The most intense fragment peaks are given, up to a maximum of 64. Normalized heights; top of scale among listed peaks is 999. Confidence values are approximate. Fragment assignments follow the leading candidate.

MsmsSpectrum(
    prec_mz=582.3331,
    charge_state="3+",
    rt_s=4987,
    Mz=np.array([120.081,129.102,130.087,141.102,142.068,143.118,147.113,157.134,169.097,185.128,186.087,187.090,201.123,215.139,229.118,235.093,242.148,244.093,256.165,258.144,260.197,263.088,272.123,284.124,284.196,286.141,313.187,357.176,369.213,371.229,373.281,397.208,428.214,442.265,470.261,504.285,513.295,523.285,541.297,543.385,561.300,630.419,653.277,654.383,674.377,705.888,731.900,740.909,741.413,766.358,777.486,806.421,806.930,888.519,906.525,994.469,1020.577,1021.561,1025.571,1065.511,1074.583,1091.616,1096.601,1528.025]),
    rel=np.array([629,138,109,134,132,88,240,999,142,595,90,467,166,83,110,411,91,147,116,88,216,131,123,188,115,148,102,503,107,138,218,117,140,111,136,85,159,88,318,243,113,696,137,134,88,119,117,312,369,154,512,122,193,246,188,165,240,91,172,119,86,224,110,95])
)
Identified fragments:
mz,ion
157.134,a2
630.419,y6
120.081,imm. F
185.128,b2
777.486,y7
357.176,internal AGLD
541.297,b6
888.519,y8-18
543.385,y5
1020.577,y9
147.113,y1
1091.616,y10
373.281,y3
260.197,y2
906.525,y8
201.123,internal LD-28
286.141,internal GLD
244.093,internal NE
428.214,internal IANE
129.102,y1-18
371.229,internal SGIL
654.383,b7
256.165,b3
284.196,internal GIL
229.118,internal LD
130.087,y1-17
313.187,b4
242.148,internal LAG
186.087,internal AN
258.144,internal SGI
523.285,b6-18
1074.583,y10-17
Sequences that fit:
1. ALAGLDIANEFSGILLK (confidence 0.98)
PTMs: none
Formula: C80H133N19O24
Calculated monoisotopic mass: 1743.9771 Da
Protein: Vitellogenin (PSYICH_LOCUS4178, A0A9P0GBI9)
Location: 37-53
Organism: Psylliodes chrysocephalus
Measured neutral mass: 1743.977 Da

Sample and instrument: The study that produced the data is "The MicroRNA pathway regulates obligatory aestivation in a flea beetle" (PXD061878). Organism: Psylliodes chrysocephalus. Conditions of this sample: material: whole body, adult females (pool of 4). Cleaved with trypsin. The mass spectrometer used was Q Exactive, with HCD as the fragmentation method.